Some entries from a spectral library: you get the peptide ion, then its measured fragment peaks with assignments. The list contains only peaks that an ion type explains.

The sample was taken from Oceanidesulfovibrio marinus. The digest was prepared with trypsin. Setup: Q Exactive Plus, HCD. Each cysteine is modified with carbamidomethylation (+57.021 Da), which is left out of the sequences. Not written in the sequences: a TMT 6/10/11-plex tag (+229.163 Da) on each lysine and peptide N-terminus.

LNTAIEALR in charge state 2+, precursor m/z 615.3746
-----
    102.06 | 166 imm E
    112.09 | 75 imm R-NH3
    158.09 | 193 y1-NH3
    175.12 | 999 y1
    230.17 | 736 tag ion
    271.18 | 121 y2-NH3
    315.26 | 130 a1
    343.25 | 224 b1
    359.24 | 270 y3
    606.37 | 153 prec-H2O^2+
    606.86 | 157 prec-NH3^2+
    629.38 | 286 b4
    871.51 | 266 b6
    887.49 | 207 y8
    942.55 | 192 b7
    1055.63 | 129 b8
-----
Reliability: 99%

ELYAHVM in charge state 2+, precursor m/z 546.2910
-----
    110.07 | 999 imm H
    136.08 | 55 imm Y
    150.06 | 37 y1
    181.11 | 18 AH-CO internal
    209.10 | 19 AH internal
    209.14 | 30 HV-CO internal
    230.17 | 84 tag ion
    237.13 | 35 HV internal
    249.13 | 47 y2
    331.22 | 11 a1
    359.21 | 38 b1
    386.19 | 27 y3
    422.23 | 301 b5^2+
    471.77 | 18 b6^2+
    472.30 | 45 b2
    607.37 | 12 a3
    635.36 | 150 b3
    678.40 | 26 a4
    706.40 | 570 b4
    815.46 | 21 a5
    843.46 | 40 b5
-----
Reliability: 98%

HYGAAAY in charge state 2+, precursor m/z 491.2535
-----
    110.07 | 200 imm H
    136.08 | 633 imm Y
    182.08 | 515 y1
    230.17 | 691 tag ion
    253.12 | 134 y2
    329.68 | 999 b4^2+
    365.20 | 381 b5^2+
    367.23 | 160 b1
    587.31 | 82 b3
    658.35 | 248 b4
    729.39 | 235 b5
-----
Reliability: 95%